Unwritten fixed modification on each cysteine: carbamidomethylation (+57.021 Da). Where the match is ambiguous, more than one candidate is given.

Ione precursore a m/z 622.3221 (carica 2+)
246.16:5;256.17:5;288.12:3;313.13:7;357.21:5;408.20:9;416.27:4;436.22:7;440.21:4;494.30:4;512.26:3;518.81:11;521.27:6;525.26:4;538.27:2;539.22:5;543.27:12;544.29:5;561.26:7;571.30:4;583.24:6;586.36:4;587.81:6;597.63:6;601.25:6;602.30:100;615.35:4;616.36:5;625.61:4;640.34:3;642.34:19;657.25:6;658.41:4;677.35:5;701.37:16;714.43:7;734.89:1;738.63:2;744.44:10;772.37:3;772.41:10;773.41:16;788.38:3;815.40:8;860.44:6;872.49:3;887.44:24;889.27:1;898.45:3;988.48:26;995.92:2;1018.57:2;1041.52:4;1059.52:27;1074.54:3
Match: ALATDAVPGSWR
Estimated probability: 99%
Alternative assignments: none in contention
Modifications: none
Elemental formula: C55H86N16O17
Monoisotopic mass: 1242.6357 Da
Share of listed intensity explained: 55%
Observed mass: 1242.630 Da
Order taken from the database: A1-L2, P8-R12
Annotation: int. ATD at 288.12, b4+ at 357.21, y10-H2O++ at 521.27, b6-H2O+ at 525.26, b6+ at 543.27, y5+ at 602.30, b7+ at 642.34, y6+ at 701.37, y7+ at 772.41, y8+ at 887.44, y9+ at 988.48, y10-H2O+ at 1041.52, y10+ at 1059.52

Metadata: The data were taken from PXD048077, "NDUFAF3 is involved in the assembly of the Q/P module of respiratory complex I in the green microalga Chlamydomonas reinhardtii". The sample was obtained from Chlamydomonas reinhardtii. The proteins were cleaved with trypsin. Spectrometer: Q Exactive.